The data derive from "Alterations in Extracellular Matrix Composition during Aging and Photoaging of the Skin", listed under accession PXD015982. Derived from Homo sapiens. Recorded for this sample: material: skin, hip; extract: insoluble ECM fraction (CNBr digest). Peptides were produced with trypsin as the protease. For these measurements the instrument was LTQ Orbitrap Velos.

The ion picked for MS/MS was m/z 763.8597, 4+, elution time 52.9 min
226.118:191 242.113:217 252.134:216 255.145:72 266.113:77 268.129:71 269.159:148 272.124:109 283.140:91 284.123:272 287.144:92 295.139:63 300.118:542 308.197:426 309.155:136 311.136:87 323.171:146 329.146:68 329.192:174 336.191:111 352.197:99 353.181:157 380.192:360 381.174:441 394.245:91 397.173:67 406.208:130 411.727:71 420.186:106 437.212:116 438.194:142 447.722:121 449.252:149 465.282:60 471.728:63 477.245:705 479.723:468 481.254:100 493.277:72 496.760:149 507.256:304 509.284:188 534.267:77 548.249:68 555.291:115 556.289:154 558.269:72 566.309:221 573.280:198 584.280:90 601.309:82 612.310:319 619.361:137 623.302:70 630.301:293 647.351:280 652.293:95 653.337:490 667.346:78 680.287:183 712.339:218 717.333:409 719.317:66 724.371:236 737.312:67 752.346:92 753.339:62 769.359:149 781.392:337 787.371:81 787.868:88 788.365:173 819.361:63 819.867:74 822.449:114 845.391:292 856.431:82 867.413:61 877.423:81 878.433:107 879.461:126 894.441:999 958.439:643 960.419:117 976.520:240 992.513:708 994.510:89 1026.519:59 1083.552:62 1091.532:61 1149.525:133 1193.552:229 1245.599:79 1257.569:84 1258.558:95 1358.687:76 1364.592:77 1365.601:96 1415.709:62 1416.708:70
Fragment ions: {"int. PGA": 226.118, "int. P(+15.99)GA": 242.113, "int. PGP": 252.134, "y2-NH3+": 255.145, "int. PGE-H2O": 266.113, "int. GPQ": 283.140, "int. PGE": 284.123, "y5++": 287.144, "int. GEP(+15.99)": 300.118, "int. GPPG": 309.155, "int. PPGA": 323.171, "int. P(+15.99)GAS": 329.146, "y3+": 329.192, "int. PGPQ": 380.192, "int. PPGE": 381.174, "int. PGEP(+15.99)": 397.173, "int. PGPPG": 406.208, "int. PGPQG": 437.212, "y10-CH4SO++": 447.722, "int. PGPPGA": 477.245, "y10++": 479.723, "y5-CH4SO+": 509.284, "int. PQGFQ": 558.269, "y5+": 573.280, "int. PGPQGF": 584.280, "y6+": 630.301, "b8+": 647.351, "y7-CH4SO+": 653.337, "y7+": 717.333, "y8-CH4SO+": 724.371, "y9-CH4SO+": 781.392, "y8+": 788.365, "y17++": 819.361, "y17++ M+1": 819.867, "y9+": 845.391, "y10-CH4SO+": 894.441, "y10+": 958.439, "b13+": 1083.552, "y13-CH4SO+": 1193.552, "y27-H2O++": 1258.558, "b15+": 1358.687, "b16+": 1415.709, "b16+ M+1": 1416.708}
Rank 1: GLPGPPGAPGPQGFQGPPGEP(+15.99)GEP(+15.99)GASGPM(+15.99)GPR
Estimated confidence: very low
Competing matches: GLPGPPGAPGPQGFQGPPGEP(+15.99)GEP(+15.99)GASGP(+15.99)MGPR [very low]; GLPGPPGAPGPQGFQGPP(+15.99)GEPGEP(+15.99)GASGPM(+15.99)GPR [very low]
Too few site-determining ions to place the modification firmly.
Observed mass: 3051.410 Da